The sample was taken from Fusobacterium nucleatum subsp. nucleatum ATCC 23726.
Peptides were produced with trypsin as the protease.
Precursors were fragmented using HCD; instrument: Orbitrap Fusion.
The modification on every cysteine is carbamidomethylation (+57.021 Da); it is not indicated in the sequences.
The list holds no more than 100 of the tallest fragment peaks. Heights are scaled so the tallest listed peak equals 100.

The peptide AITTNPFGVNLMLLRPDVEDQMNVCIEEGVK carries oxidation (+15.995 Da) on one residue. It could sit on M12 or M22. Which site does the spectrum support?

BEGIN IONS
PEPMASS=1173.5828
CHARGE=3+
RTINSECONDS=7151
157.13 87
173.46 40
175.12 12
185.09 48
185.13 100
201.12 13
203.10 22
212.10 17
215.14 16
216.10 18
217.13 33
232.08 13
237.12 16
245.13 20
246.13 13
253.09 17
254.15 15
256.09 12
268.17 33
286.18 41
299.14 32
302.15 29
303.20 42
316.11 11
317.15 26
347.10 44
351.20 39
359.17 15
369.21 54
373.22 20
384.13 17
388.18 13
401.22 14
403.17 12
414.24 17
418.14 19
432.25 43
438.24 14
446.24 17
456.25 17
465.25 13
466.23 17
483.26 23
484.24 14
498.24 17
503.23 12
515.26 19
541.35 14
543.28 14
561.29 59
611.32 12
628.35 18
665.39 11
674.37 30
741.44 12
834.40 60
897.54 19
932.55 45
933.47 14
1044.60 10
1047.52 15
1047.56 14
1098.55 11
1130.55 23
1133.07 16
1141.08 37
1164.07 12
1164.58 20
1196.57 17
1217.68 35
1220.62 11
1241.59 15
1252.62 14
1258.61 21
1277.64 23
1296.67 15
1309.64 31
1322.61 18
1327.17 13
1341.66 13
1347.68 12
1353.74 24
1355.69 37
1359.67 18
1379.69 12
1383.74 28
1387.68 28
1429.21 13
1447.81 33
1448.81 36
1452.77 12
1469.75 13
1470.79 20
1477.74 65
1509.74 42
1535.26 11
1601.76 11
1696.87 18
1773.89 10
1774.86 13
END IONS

Agreement with y19(2+) at 1130.55 and y11 at 1322.61 is found for M22 but not for M12. The modification sits at M22, so the peptide is AITTNPFGVNLMLLRPDVEDQM(ox)NVCIEEGVK.

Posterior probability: 0.95
Annotated peaks: [(185.13, "b2"), (157.13, "a2"), (1477.74, "y26-CH4SO(2+)"), (834.40, "y7"), (561.29, "y5"), (369.21, "b4-H2O"), (432.25, "y4"), (1509.74, "y26(2+)"), (303.20, "y3"), (286.18, "b3"), (1355.69, "y24-CH4SO(2+)"), (268.17, "b3-H2O"), (299.14, "int TTN-H2O"), (1309.64, "y22(2+)"), (674.37, "y6"), (302.15, "int PFG"), (1387.68, "y24(2+)"), (317.15, "int TTN"), (1277.64, "y22-CH4SO(2+)"), (1130.55, "y19(2+)"), (483.26, "b5-H2O"), (1258.61, "y11-CH4SO"), (515.26, "int PFGVN"), (1322.61, "y11"), (628.35, "int PFGVNL"), (414.24, "y4-H2O"), (1047.52, "y9"), (359.17, "int NPF"), (1252.62, "y21(2+)"), (543.28, "y5-H2O"), (933.47, "y8"), (484.24, "b5-NH3"), (401.22, "int PFGV"), (403.17, "int CIE"), (1098.55, "y19-CH4SO(2+)"), (1601.76, "y14-CH4SO"), (316.11, "int EEG"), (1535.26, "b27-H2O(2+)"), (1220.62, "y21-CH4SO(2+)")]